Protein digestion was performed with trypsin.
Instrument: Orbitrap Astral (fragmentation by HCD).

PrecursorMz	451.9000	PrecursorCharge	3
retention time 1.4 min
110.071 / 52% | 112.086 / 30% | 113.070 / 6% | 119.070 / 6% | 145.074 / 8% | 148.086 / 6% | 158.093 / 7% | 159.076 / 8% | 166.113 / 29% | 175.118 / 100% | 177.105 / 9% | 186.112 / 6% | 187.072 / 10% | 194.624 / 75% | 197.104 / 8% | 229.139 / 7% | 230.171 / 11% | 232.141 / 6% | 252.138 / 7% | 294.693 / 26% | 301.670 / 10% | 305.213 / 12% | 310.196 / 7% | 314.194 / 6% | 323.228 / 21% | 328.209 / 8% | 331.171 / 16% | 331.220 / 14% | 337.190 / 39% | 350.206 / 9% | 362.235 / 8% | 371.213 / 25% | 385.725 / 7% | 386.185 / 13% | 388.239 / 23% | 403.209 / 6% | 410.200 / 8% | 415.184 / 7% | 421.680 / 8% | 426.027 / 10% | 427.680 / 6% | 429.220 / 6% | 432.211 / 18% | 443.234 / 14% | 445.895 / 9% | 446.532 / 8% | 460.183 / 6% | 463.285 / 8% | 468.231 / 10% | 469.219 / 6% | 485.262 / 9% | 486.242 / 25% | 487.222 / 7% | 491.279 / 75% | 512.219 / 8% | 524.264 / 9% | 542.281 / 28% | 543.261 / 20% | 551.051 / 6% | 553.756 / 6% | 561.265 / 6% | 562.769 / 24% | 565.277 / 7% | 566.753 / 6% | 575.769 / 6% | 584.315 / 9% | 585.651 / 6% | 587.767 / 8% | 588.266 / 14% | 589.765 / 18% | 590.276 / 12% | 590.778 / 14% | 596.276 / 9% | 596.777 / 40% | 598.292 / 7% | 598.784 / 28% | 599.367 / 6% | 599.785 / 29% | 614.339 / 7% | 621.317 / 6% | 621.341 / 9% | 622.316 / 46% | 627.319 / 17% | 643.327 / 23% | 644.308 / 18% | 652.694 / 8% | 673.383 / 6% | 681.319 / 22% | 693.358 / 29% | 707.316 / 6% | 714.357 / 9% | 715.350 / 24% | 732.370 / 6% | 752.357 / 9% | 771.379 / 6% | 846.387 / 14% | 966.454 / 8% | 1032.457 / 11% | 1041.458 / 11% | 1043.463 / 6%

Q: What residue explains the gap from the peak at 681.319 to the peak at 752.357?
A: Observed difference: 71.038. Matching residue: alanine (A). Residue mass: 71.037.

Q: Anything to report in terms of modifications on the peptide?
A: Modified: yes (a TMTpro tag on the N-terminus and carbamidomethylation on C1).

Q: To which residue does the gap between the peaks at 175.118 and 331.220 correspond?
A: The residue mass of arginine (R) is 156.101, which matches the gap of 156.102.

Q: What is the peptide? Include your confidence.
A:
* [TMTpro]-C[Carbamidomethyl]TDAVGDRR, probability 0.98

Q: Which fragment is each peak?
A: 112.086 = immonium R-NH3 | 158.093 = y1-NH3+ | 166.113 = y2++ | 175.118 = y1+ | 252.138 = y4++ | 301.670 = y5++ | 305.213 = intact tag | 314.194 = y2-NH3+ | 331.220 = y2+ | 337.190 = y6++ | 429.220 = y3-NH3+ | 445.895 = precursor-H2O+++ | 485.262 = y4-H2O+ | 486.242 = y4-NH3+ | 681.319 = b3+ | 752.357 = b4+ | 771.379 = y7-NH3+

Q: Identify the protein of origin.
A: Complement component C9 (C9, P02748), residues 78 to 86.